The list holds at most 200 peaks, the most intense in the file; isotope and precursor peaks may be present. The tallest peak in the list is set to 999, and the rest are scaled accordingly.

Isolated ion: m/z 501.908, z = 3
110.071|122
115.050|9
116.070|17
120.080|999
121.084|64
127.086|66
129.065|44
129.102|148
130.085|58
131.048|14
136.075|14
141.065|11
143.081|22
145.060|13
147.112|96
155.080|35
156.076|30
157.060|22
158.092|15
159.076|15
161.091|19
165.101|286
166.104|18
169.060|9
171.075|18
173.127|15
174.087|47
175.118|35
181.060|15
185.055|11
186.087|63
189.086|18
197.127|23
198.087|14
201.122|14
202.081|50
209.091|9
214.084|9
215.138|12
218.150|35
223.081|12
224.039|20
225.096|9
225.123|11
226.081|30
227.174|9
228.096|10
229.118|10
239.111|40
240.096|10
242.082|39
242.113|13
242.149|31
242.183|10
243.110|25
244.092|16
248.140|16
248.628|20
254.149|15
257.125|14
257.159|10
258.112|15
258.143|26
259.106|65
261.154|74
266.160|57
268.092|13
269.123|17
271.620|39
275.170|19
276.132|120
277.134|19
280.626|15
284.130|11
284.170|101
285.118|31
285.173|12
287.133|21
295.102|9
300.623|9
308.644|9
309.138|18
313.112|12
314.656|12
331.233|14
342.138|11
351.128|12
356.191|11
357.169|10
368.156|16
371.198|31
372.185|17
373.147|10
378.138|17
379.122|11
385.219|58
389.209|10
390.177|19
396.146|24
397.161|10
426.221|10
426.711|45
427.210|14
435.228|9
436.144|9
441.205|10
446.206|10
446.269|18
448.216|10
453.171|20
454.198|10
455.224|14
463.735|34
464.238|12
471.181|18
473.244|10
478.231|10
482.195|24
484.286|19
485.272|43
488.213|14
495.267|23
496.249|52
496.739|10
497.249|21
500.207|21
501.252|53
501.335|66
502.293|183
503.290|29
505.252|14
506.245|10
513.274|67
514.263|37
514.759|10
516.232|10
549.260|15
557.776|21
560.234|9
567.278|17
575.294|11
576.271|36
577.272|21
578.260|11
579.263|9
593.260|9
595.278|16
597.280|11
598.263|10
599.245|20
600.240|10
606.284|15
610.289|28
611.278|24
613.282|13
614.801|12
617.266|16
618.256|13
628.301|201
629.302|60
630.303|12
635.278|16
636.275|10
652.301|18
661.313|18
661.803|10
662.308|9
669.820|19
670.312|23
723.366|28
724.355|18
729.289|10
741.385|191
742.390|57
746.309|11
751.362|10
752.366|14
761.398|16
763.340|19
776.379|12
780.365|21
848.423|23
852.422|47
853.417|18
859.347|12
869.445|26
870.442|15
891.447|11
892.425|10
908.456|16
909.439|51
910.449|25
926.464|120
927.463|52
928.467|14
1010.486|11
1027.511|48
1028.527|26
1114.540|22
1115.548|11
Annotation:
147.112 → y1 +K
284.170 → y2 +H
385.219 → y3 +T
513.274 → y4 +Q
628.301 → y5 +D
314.656 → y5 2+
741.385 → y6 +L
371.198 → y6 2+
869.445 → y7 +Q
435.228 → y7 2+
926.464 → y8 +G
463.735 → y8 2+
1027.511 → y9 +T
514.263 → y9 2+
1114.540 → y10 +S
557.776 → y10 2+
372.185 → y10 3+
614.801 → y11 2+ +N
276.132 → b2 +FQ
390.177 → b3 +N
578.260 → b5 +ST
635.278 → b6 +G
763.340 → b7 +Q
129.102 → y1-H2O
130.085 → y1-NH3
266.160 → y2-H2O
495.267 → y4-H2O
496.249 → y4-NH3
248.628 → y4-NH3 2+
610.289 → y5-H2O
611.278 → y5-NH3
723.366 → y6-H2O
724.355 → y6-NH3
852.422 → y7-NH3
426.221 → y7-H2O 2+
426.711 → y7-NH3 2+
908.456 → y8-H2O
909.439 → y8-NH3
455.224 → y8-NH3 2+
1010.486 → y9-NH3
505.252 → y9-H2O 2+
549.260 → y10-NH3 2+
606.284 → y11-NH3 2+
669.820 → y12-H2O 2+
259.106 → b2-NH3
373.147 → b3-NH3
617.266 → b6-H2O
618.256 → b6-NH3
746.309 → b7-NH3
248.140 → a2
141.065 → TG-H2O internal
158.092 → GQ-CO internal
159.076 → TG internal
161.091 → ST-CO internal
171.075 → ST-H2O internal
174.087 → NS-CO internal
186.087 → GQ internal
189.086 → ST internal
201.122 → LD-CO internal
202.081 → NS internal
229.118 → LD internal
239.111 → TH internal
242.149 → QL internal
244.092 → DQ internal
269.123 → TGQ-H2O internal
287.133 → TGQ internal
482.195 → DQTH internal
110.071 → imm H
120.080 → imm F
121.084 → imm F iso1
277.134 → b2 iso1
285.173 → y2 iso1
427.210 → y7-NH3 2+ iso1
464.238 → y8 2+ iso1
497.249 → y4-NH3 iso1
629.302 → y5 iso1
630.303 → y5 iso2
742.390 → y6 iso1
870.442 → y7 iso1
910.449 → y8-NH3 iso1
927.463 → y8 iso1
928.467 → y8 iso2
1115.548 → y10 iso1
First choice: FQNSTGQLDQTHK
Confidence: 99%
Modifications: none
Formula: C63H98N20O23
Matched intensity: 62%
Backbone bonds with an ion: 11 of 12
Neutral mass: 1502.702 Da
Residues whose order the peaks leave open: F1-Q2

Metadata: The digestion used trypsin. For these measurements the instrument was Orbitrap Exploris 480 and fragmentation was done by HCD.